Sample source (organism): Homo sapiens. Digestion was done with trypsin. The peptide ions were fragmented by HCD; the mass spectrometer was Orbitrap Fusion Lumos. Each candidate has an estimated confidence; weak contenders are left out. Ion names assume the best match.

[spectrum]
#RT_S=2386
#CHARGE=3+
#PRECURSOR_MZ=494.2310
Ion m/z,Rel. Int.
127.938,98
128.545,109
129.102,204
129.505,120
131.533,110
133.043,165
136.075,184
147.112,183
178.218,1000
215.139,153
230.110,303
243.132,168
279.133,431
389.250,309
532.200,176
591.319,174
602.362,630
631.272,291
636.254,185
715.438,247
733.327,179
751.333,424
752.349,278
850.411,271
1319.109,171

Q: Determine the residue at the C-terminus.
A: Lysine [K].

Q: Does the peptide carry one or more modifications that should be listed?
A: Yes, report carbamidomethylation on C4, carbamidomethylation on C7 and a diglycine remnant of ubiquitin on K10.

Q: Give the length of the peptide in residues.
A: Its length is 11 residues.

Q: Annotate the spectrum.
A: 147.112 y1 +K; 389.250 y2 +K[GG]; 591.319 y4 +SD; 751.333 y5 +C[Carbamidomethyl]; 850.411 y6 +V; 243.132 b2 +IE; 532.200 b4 +EC[Carbamidomethyl]; 631.272 b5 +V; 129.102 y1-H2O; 733.327 y5-H2O; 215.139 a2; 133.043 C(cam) immonium

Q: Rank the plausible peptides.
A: IEEC[Carbamidomethyl]VVC[Carbamidomethyl]SDK[GG]K
Probability: 99%

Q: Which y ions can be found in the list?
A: y1, y2, y4, y5 and y6.